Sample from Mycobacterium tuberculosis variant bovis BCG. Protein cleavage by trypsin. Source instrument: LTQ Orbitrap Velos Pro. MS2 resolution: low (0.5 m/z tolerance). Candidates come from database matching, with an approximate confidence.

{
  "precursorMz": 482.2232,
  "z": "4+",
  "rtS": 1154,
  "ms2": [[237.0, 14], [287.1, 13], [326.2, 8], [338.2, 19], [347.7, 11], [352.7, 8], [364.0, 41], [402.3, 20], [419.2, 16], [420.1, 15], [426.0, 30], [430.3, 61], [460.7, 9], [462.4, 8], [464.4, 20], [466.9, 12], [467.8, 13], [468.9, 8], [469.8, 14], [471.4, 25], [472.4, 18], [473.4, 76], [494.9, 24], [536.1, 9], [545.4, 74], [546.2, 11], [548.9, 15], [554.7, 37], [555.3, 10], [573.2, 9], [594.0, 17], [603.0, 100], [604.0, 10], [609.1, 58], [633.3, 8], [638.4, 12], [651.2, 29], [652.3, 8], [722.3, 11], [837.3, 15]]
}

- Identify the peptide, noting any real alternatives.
  - TYRDDADTEHRVEYR: 99%

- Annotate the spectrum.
  y2 = 338.2; y6^2 = 430.3; y7^2 = 494.9; y8^2 = 545.4; y8^3 = 364.0; y10^2 = 638.4; y10^3 = 426.0; y11^3 = 464.4; y13^3 = 554.7; y14^3 = 609.1; b4 = 536.1; b5 = 651.2; b5^2 = 326.2; b7 = 837.3; b7^2 = 419.2; b8^2 = 469.8; b5-H2O = 633.3; b8-H2O^2 = 460.7; a2 = 237.0; y9^3 or b10^3 = 402.3; y9^2 or b10^2 = 603.0; y5 or b6 = 722.3; b5 M+1 = 652.3

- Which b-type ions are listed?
  b4, b5, b7 and b8.

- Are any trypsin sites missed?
  The chain stayed uncut after R3 and R11, which makes 2.

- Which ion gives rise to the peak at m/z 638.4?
  The peak at m/z 638.4 belongs to y10^2, i.e. the last 10 residues (ADTEHRVEYR), charge 2+.

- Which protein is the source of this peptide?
  Biotin-dependent 3-methylcrotonyl-coenzyme A carboxylase alpha1 subunit (accA2, A0AAQ2Z292), residues 502 to 516; the same sequence is also encoded elsewhere (other genes: 2).